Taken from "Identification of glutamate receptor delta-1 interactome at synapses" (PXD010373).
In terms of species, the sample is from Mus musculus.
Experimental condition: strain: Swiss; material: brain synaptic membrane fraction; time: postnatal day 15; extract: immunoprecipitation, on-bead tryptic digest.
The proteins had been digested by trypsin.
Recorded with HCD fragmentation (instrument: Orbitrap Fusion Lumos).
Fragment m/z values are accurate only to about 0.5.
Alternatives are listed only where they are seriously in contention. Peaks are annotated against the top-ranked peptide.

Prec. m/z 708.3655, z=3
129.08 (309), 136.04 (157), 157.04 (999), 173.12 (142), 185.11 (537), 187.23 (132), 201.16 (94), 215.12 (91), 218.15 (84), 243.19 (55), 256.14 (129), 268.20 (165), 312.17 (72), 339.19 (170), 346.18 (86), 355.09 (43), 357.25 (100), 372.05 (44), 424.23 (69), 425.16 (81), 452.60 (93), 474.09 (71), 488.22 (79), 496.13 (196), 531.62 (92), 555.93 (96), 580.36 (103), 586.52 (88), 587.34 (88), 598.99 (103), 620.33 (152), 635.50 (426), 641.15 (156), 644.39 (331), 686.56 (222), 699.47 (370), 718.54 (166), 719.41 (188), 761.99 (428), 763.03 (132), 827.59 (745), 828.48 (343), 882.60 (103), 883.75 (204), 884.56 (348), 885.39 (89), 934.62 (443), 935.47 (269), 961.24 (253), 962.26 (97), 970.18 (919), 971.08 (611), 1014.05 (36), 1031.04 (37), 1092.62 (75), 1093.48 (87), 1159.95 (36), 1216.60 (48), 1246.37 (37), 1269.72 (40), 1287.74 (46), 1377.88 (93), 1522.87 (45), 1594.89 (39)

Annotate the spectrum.
218.15 y2 +AK, 346.18 y3 +K, 580.36 y5 +AY, 1092.62 y9, 718.54 y12++ +DEV, 1522.87 y13 +S, 761.99 y13++, 827.59 y14++ +M, 883.75 y15++ +L, 934.62 y16++ +T, 970.18 y17++ +A, 185.11 b2 +AI, 256.14 b3 +A, 357.25 b4 +T, 129.08 y1-H2O, 201.16 y2-NH3, 961.24 y17-H2O++, 339.19 b4-H2O, 157.04 a2, 136.04 immonium Y

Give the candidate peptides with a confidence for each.
AIATLMSDEVFHDIAYKAK
Posterior probability: 0.99
Other contenders: none

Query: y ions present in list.
y2, y3, y5, y9, y12, y13, y14, y15, y16 and y17.

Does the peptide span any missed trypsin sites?
Missed cleavage count: 1; located after K17.